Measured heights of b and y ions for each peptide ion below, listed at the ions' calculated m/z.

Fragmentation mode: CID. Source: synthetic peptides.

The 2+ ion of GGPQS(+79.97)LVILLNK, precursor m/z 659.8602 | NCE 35
- m/z 212.103 intensidad 10 [b3+]
- m/z 261.156 intensidad 340 [y2+]
- m/z 340.162 intensidad 70 [b4+]
- m/z 350.242 intensidad 50 [y6++]
- m/z 374.240 intensidad 460 [y3+]
- m/z 487.324 intensidad 1000 [y4+]
- m/z 490.283 intensidad 20 [y8++]
- m/z 507.160 intensidad 50 [b5+]
- m/z 554.312 intensidad 230 [y9++]
- m/z 600.408 intensidad 910 [y5+]
- m/z 602.839 intensidad 780 [y10++]
- m/z 620.244 intensidad 120 [b6+]
- m/z 631.349 intensidad 900 [y11++]
- m/z 699.476 intensidad 460 [y6+]
- m/z 719.312 intensidad 120 [b7+]
- m/z 812.560 intensidad 160 [y7+]
- m/z 832.396 intensidad 160 [b8+]
- m/z 945.481 intensidad 220 [b9+]
- m/z 979.559 intensidad 140 [y8+]
- m/z 1058.565 intensidad 260 [b10+]
- m/z 1107.617 intensidad 50 [y9+]
- m/z 1172.608 intensidad 60 [b11+]

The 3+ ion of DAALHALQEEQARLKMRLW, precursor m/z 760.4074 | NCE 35
- m/z 258.108 intensidad 50 [b3+]
- m/z 371.193 intensidad 10 [b4+]
- m/z 508.251 intensidad 70 [b5+]
- m/z 579.289 intensidad 80 [b6+]
- m/z 601.353 intensidad 80 [y9++]
- m/z 665.874 intensidad 60 [y10++]
- m/z 717.360 intensidad 20 [b13++]
- m/z 730.396 intensidad 40 [y11++]
- m/z 733.418 intensidad 10 [y5+]
- m/z 794.425 intensidad 170 [y12++]
- m/z 820.431 intensidad 10 [b8+]
- m/z 846.502 intensidad 10 [y6+]
- m/z 850.967 intensidad 490 [y13++]
- m/z 886.485 intensidad 1000 [y14++]
- m/z 949.474 intensidad 20 [b9+]
- m/z 955.015 intensidad 920 [y15++]
- m/z 1011.557 intensidad 140 [y16++]
- m/z 1047.075 intensidad 50 [y17++]
- m/z 1078.516 intensidad 10 [b10+]

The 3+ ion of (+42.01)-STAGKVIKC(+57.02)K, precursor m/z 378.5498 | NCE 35
- m/z 231.098 intensidad 14 [b2+]
- m/z 274.665 intensidad 28 [y4++]
- m/z 302.135 intensidad 28 [b3+]
- m/z 307.143 intensidad 28 [y2+]
- m/z 324.199 intensidad 56 [y5++]
- m/z 359.156 intensidad 42 [b4+]
- m/z 416.757 intensidad 873 [y7++]
- m/z 435.238 intensidad 70 [y3+]
- m/z 452.276 intensidad 1000 [y8++]
- m/z 494.268 intensidad 113 [b9++]
- m/z 502.800 intensidad 634 [y9++]
- m/z 548.323 intensidad 42 [y4+]
- m/z 586.320 intensidad 42 [b6+]
- m/z 647.391 intensidad 28 [y5+]

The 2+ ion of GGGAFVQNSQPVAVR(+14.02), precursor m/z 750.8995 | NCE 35
- m/z 243.109 intensidad 20 [b4+]
- m/z 288.203 intensidad 90 [y2+]
- m/z 359.240 intensidad 150 [y3+]
- m/z 390.177 intensidad 130 [b5+]
- m/z 442.751 intensidad 20 [y8++]
- m/z 458.309 intensidad 30 [y4+]
- m/z 489.246 intensidad 240 [b6+]
- m/z 506.780 intensidad 30 [y9++]
- m/z 555.361 intensidad 1000 [y5+]
- m/z 556.315 intensidad 170 [y10++]
- m/z 617.304 intensidad 150 [b7+]
- m/z 629.849 intensidad 110 [y11++]
- m/z 665.367 intensidad 40 [y12++]
- m/z 683.420 intensidad 240 [y6+]
- m/z 693.878 intensidad 50 [y13++]
- m/z 722.389 intensidad 100 [y14++]
- m/z 731.347 intensidad 80 [b8+]
- m/z 770.452 intensidad 340 [y7+]
- m/z 818.379 intensidad 60 [b9+]
- m/z 884.495 intensidad 510 [y8+]
- m/z 946.438 intensidad 320 [b10+]
- m/z 1012.553 intensidad 720 [y9+]
- m/z 1043.490 intensidad 20 [b11+]
- m/z 1111.622 intensidad 280 [y10+]
- m/z 1142.559 intensidad 100 [b12+]
- m/z 1213.596 intensidad 140 [b13+]
- m/z 1258.690 intensidad 30 [y11+]
- m/z 1312.664 intensidad 180 [b14+]

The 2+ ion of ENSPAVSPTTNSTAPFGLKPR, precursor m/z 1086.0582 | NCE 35
- m/z 400.267 intensidad 80 [y3+]
- m/z 513.351 intensidad 30 [y4+]
- m/z 570.372 intensidad 70 [y5+]
- m/z 594.330 intensidad 20 [y11++]
- m/z 598.283 intensidad 40 [b6+]
- m/z 685.315 intensidad 60 [b7+]
- m/z 695.378 intensidad 20 [y13++]
- m/z 717.441 intensidad 50 [y6+]
- m/z 743.904 intensidad 130 [y14++]
- m/z 782.368 intensidad 20 [b8+]
- m/z 787.420 intensidad 260 [y15++]
- m/z 814.493 intensidad 600 [y7+]
- m/z 836.954 intensidad 140 [y16++]
- m/z 872.473 intensidad 20 [y17++]
- m/z 883.416 intensidad 190 [b9+]
- m/z 885.531 intensidad 240 [y8+]
- m/z 920.999 intensidad 540 [y18++]
- m/z 950.476 intensidad 10 [b19++]
- m/z 964.515 intensidad 1000 [y19++]
- m/z 984.463 intensidad 20 [b10+]
- m/z 986.578 intensidad 140 [y9+]
- m/z 1021.537 intensidad 320 [y20++]
- m/z 1073.610 intensidad 190 [y10+]
- m/z 1098.506 intensidad 10 [b11+]
- m/z 1185.538 intensidad 30 [b12+]
- m/z 1187.653 intensidad 190 [y11+]
- m/z 1286.586 intensidad 20 [b13+]
- m/z 1288.701 intensidad 140 [y12+]
- m/z 1357.623 intensidad 60 [b14+]
- m/z 1389.749 intensidad 60 [y13+]
- m/z 1486.801 intensidad 910 [y14+]
- m/z 1573.833 intensidad 860 [y15+]
- m/z 1601.744 intensidad 20 [b16+]
- m/z 1672.902 intensidad 80 [y16+]
- m/z 1743.939 intensidad 30 [y17+]
- m/z 1771.850 intensidad 40 [b18+]
- m/z 1840.992 intensidad 30 [y18+]
- m/z 1899.945 intensidad 20 [b19+]
- m/z 1928.024 intensidad 20 [y19+]
- m/z 1996.997 intensidad 30 [b20+]

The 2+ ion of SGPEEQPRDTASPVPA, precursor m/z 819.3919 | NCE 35
- m/z 371.156 intensidad 10 [b4+]
- m/z 383.229 intensidad 40 [y4+]
- m/z 470.261 intensidad 80 [y5+]
- m/z 500.199 intensidad 30 [b5+]
- m/z 541.298 intensidad 10 [y6+]
- m/z 628.257 intensidad 120 [b6+]
- m/z 642.346 intensidad 20 [y7+]
- m/z 676.807 intensidad 70 [b13++]
- m/z 698.839 intensidad 10 [y13++]
- m/z 725.310 intensidad 10 [b7+]
- m/z 726.342 intensidad 1000 [b14++]
- m/z 747.365 intensidad 80 [y14++]
- m/z 757.373 intensidad 20 [y8+]
- m/z 774.868 intensidad 60 [b15++]
- m/z 775.876 intensidad 110 [y15++]
- m/z 996.438 intensidad 20 [b9+]
- m/z 1010.527 intensidad 160 [y10+]
- m/z 1097.486 intensidad 20 [b10+]
- m/z 1138.585 intensidad 50 [y11+]
- m/z 1168.523 intensidad 140 [b11+]
- m/z 1255.555 intensidad 180 [b12+]
- m/z 1267.628 intensidad 20 [y12+]
- m/z 1451.676 intensidad 430 [b14+]

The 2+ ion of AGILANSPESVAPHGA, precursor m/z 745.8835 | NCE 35
- m/z 242.150 intensidad 50 [b3+]
- m/z 284.135 intensidad 350 [y3+]
- m/z 355.234 intensidad 90 [b4+]
- m/z 381.188 intensidad 270 [y4+]
- m/z 426.271 intensidad 180 [b5+]
- m/z 432.714 intensidad 10 [y9++]
- m/z 452.225 intensidad 900 [y5+]
- m/z 540.314 intensidad 90 [b6+]
- m/z 551.294 intensidad 80 [y6+]
- m/z 568.770 intensidad 20 [y12++]
- m/z 625.312 intensidad 230 [y13++]
- m/z 627.346 intensidad 160 [b7+]
- m/z 638.326 intensidad 160 [y7+]
- m/z 672.849 intensidad 90 [b14++]
- m/z 681.854 intensidad 60 [y14++]
- m/z 701.360 intensidad 340 [b15++]
- m/z 710.365 intensidad 50 [y15++]
- m/z 724.399 intensidad 30 [b8+]
- m/z 767.368 intensidad 30 [y8+]
- m/z 853.441 intensidad 100 [b9+]
- m/z 864.421 intensidad 1000 [y9+]
- m/z 940.473 intensidad 50 [b10+]
- m/z 951.453 intensidad 510 [y10+]
- m/z 1039.542 intensidad 770 [b11+]
- m/z 1065.496 intensidad 670 [y11+]
- m/z 1110.579 intensidad 340 [b12+]
- m/z 1136.533 intensidad 400 [y12+]
- m/z 1249.617 intensidad 40 [y13+]

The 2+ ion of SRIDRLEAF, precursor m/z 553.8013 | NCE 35
- m/z 166.086 intensidad 190 [y1+]
- m/z 237.123 intensidad 159 [y2+]
- m/z 244.140 intensidad 111 [b2+]
- m/z 314.680 intensidad 206 [b5++]
- m/z 318.179 intensidad 238 [y5++]
- m/z 357.224 intensidad 48 [b3+]
- m/z 371.222 intensidad 95 [b6++]
- m/z 375.693 intensidad 32 [y6++]
- m/z 432.235 intensidad 32 [y7++]
- m/z 435.743 intensidad 873 [b7++]
- m/z 471.262 intensidad 1000 [b8++]
- m/z 472.251 intensidad 825 [b4+]
- m/z 479.250 intensidad 111 [y4+]
- m/z 510.285 intensidad 111 [y8++]
- m/z 628.353 intensidad 32 [b5+]
- m/z 635.351 intensidad 524 [y5+]
- m/z 750.378 intensidad 143 [y6+]
- m/z 863.462 intensidad 270 [y7+]
- m/z 941.516 intensidad 190 [b8+]

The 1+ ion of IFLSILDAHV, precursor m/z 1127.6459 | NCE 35
- m/z 326.182 intensidad 20 [y3+]
- m/z 441.209 intensidad 60 [y4+]
- m/z 461.276 intensidad 20 [b4+]
- m/z 554.293 intensidad 100 [y5+]
- m/z 574.360 intensidad 40 [b5+]
- m/z 667.377 intensidad 50 [y6+]
- m/z 687.444 intensidad 20 [b6+]
- m/z 754.409 intensidad 80 [y7+]
- m/z 802.471 intensidad 80 [b7+]
- m/z 867.493 intensidad 90 [y8+]
- m/z 873.508 intensidad 100 [b8+]
- m/z 1010.567 intensidad 1000 [b9+]
- m/z 1014.562 intensidad 20 [y9+]

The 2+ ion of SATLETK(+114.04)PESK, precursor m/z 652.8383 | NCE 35
- m/z 234.145 intensidad 50 [y2+]
- m/z 260.124 intensidad 100 [b3+]
- m/z 363.187 intensidad 30 [y3+]
- m/z 373.208 intensidad 40 [b4+]
- m/z 460.240 intensidad 1000 [y4+]
- m/z 466.738 intensidad 150 [y7++]
- m/z 471.748 intensidad 30 [b8++]
- m/z 502.251 intensidad 80 [b5+]
- m/z 523.280 intensidad 140 [y8++]
- m/z 536.269 intensidad 20 [b9++]
- m/z 573.804 intensidad 680 [y9++]
- m/z 579.786 intensidad 50 [b10++]
- m/z 603.298 intensidad 350 [b6+]
- m/z 609.322 intensidad 70 [y10++]
- m/z 702.378 intensidad 240 [y5+]
- m/z 803.426 intensidad 480 [y6+]
- m/z 845.436 intensidad 450 [b7+]
- m/z 932.468 intensidad 420 [y7+]
- m/z 942.489 intensidad 20 [b8+]
- m/z 1045.552 intensidad 130 [y8+]
- m/z 1071.532 intensidad 100 [b9+]
- m/z 1146.600 intensidad 20 [y9+]
- m/z 1158.564 intensidad 50 [b10+]